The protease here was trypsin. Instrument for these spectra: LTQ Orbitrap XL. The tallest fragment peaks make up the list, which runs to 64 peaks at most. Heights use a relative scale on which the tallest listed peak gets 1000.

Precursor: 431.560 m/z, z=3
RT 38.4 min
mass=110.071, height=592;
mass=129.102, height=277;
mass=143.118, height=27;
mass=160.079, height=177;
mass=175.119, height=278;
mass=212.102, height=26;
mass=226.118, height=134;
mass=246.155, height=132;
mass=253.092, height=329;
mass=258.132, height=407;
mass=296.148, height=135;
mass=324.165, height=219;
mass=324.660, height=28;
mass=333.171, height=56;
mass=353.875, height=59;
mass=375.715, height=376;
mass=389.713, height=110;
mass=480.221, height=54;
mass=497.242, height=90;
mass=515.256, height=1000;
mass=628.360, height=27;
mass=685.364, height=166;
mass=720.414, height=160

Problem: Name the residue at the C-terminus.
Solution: Residue: arginine (R).

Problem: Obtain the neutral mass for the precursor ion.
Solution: The neutral mass is 1291.658 Da, from (m/z − 1.00728) × 3.

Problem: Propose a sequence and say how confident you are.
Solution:
#1 HDLNKGLPQDR, very high, 99%

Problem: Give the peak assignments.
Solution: 515.256: y_4, 110.071: immonium H, 258.132: y_4 2+, 253.092: b_2, 175.119: y_1, 324.165: b_6-H2O 2+, 685.364: y_6, 296.148: b_5-NH3 2+, 226.118: int PQ, 389.713: b_7 2+, 497.242: y_4-H2O, 333.171: b_6 2+, 480.221: b_4, 324.660: b_6-NH3 2+

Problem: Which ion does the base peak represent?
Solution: m/z 515.256 corresponds to y_4, i.e. the last 4 residues (PQDR), charge 1+.